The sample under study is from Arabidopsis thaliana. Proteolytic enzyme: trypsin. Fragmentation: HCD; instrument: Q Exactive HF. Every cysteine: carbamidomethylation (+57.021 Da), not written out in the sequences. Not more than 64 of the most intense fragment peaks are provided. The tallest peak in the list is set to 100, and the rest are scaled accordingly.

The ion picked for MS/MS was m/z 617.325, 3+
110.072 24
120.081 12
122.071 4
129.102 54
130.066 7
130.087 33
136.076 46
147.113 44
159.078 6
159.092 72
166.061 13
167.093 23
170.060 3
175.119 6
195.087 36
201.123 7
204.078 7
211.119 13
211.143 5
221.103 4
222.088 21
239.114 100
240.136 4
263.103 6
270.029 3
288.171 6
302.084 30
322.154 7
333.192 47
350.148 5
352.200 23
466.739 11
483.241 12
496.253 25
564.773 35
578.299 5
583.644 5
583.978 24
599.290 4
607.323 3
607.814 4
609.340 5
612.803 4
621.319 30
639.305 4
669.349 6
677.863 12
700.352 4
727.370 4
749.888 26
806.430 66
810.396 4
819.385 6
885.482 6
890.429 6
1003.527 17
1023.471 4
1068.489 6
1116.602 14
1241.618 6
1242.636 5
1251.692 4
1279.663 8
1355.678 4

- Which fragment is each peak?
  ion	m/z
y1	147.113
y2	333.192
y3	496.253
y4	609.340
y6	885.482
y10++	700.352
y11++	749.888
y12++	806.430
y13+++	583.644
b2	239.114
b3	352.200
b8++	483.241
b9++	564.773
b10	1241.618
b10++	621.319
b11++	677.863
y1-H2O	129.102
y1-NH3	130.087
b2-H2O	221.103
b10-NH3++	612.803
b11-NH3++	669.349
a2	211.119
internal YW-CO	322.154
internal YW	350.148
immonium H	110.072
immonium Y	136.076
immonium W	159.092

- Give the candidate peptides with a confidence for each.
  THLVNREDYIIYWK - firm, 99%